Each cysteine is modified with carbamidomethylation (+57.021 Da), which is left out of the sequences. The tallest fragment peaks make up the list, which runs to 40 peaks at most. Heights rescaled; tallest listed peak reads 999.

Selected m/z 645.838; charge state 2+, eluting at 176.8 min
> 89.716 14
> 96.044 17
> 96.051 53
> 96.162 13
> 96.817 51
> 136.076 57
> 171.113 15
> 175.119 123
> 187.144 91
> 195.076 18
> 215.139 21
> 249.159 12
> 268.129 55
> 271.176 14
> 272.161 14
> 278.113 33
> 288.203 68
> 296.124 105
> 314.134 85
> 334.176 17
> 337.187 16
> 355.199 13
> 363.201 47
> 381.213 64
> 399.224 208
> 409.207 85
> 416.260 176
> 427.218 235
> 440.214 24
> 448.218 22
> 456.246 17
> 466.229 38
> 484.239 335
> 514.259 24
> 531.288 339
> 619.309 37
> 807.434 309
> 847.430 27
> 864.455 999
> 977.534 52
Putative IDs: {"(-17.03)-QTTLGYIDQLR": 0.99}
Formula: C57H91N15O19
Monoisotopic mass: 1289.6616 Da
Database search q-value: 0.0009
Neutral mass: 1289.661 Da
What each peak is: imm(Y) = 136.076 | int(LG) = 171.113 | y(1) = 175.119 | int(TL-CO) = 187.144 | b(2)-H2O = 195.076 | int(TL) = 215.139 | y(2)-NH3 = 271.176 | int(TLG) = 272.161 | y(2) = 288.203 | b(3)-H2O = 296.124 | b(3) = 314.134 | int(LGY) = 334.176 | a(4) = 399.224 | b(4)-H2O = 409.207 | y(3) = 416.260 | b(4) = 427.218 | a(5) = 456.246 | b(5)-H2O = 466.229 | b(5) = 484.239 | y(4)-NH3 = 514.259 | y(4) = 531.288 | y(6) = 807.434 | y(7)-NH3 = 847.430 | y(7) = 864.455 | y(8) = 977.534

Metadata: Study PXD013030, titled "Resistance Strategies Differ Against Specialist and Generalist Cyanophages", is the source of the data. Recorded for this sample: organism: Synechococcus; treatment: uninfected. Proteins were cut into peptides with trypsin. Acquisition details: instrument Q Exactive, fragmentation HCD.